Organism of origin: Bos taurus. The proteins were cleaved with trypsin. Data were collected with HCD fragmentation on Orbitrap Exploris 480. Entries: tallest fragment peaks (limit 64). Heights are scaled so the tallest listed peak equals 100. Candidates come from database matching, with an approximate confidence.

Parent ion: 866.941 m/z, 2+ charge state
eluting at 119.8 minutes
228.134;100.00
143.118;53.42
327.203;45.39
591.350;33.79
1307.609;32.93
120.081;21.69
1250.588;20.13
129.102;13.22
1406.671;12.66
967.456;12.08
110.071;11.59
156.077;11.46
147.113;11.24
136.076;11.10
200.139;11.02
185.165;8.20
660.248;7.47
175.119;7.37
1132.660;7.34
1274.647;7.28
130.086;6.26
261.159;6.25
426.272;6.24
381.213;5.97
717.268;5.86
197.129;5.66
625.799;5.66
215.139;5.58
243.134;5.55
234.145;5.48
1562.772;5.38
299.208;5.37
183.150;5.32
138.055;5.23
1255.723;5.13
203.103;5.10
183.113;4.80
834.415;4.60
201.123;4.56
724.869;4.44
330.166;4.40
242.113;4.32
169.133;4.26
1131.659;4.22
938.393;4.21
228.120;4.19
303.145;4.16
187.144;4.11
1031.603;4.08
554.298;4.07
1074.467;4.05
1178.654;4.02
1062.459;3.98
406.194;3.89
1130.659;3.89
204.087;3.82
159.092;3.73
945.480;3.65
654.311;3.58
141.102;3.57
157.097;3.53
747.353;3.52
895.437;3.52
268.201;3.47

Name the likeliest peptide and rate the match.
1. [Carbamidomethyl]-IGVVGPWTC[Carbamidomethyl]DPLFSK	strong

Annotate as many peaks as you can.
147.113 y1; 234.145 y2; 381.213 y3; 591.350 y5; 967.456 y8; 1250.588 y10; 625.799 y10^2; 1307.609 y11; 654.311 y11^2; 1406.671 y12; 1562.772 y14; 228.134 b2; 327.203 b3; 426.272 b4; 129.102 y1-H2O; 130.086 y1-NH3; 143.118 a1; 200.139 a2; 299.208 a3; 157.097 internal-GV; 261.159 internal-LF; 660.248 internal-PWTC[Carbamidomethyl]D; 120.081 imm F; 159.092 imm W

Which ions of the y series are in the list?
y1, y2, y3, y5, y8, y10, y11, y12 and y14.

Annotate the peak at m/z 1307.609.
You are looking at y11 at m/z 1307.609, which corresponds to the last 11 residues (GPWTCDPLFSK), charge 1+.